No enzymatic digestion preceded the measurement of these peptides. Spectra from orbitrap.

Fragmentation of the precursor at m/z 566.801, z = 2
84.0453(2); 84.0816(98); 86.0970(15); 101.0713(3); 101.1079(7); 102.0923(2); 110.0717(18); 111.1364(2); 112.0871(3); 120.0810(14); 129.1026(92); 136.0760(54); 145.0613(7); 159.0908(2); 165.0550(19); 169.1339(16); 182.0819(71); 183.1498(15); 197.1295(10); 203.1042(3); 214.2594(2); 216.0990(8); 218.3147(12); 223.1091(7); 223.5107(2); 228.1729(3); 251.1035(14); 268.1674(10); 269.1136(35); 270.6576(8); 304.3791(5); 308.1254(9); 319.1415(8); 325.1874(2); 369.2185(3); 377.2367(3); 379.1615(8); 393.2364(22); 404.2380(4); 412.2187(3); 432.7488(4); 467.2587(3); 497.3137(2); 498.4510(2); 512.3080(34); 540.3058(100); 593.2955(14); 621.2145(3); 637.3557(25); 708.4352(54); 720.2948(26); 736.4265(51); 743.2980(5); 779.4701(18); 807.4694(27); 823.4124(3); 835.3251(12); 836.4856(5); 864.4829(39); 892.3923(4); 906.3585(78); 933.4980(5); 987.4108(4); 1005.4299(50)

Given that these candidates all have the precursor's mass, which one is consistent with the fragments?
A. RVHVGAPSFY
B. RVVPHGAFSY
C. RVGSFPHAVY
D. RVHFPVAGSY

Which one? D, RVHFPVAGSY.

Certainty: 0.99
Peaks accounted for: 182.0819 y1 | 269.1136 y2 | 593.2955 y6 | 393.2364 b3 | 540.3058 b4 | 637.3557 b5 | 736.4265 b6 | 807.4694 b7 | 404.2380 b7++ | 864.4829 b8 | 432.7488 b8++ | 251.1035 y2-H2O | 308.1254 y3-H2O | 379.1615 y4-H2O | 933.4980 b9-H2O | 467.2587 b9-H2O++ | 512.3080 a4 | 708.4352 a6 | 779.4701 a7 | 145.0613 int. GS | 169.1339 int. PV-CO | 197.1295 int. PV | 216.0990 int. AGS | 268.1674 int. PVA | 325.1874 int. PVAG | 412.2187 int. PVAGS | 110.0717 H immonium | 112.0871 R-NH3 immonium | 120.0810 F immonium | 136.0760 Y immonium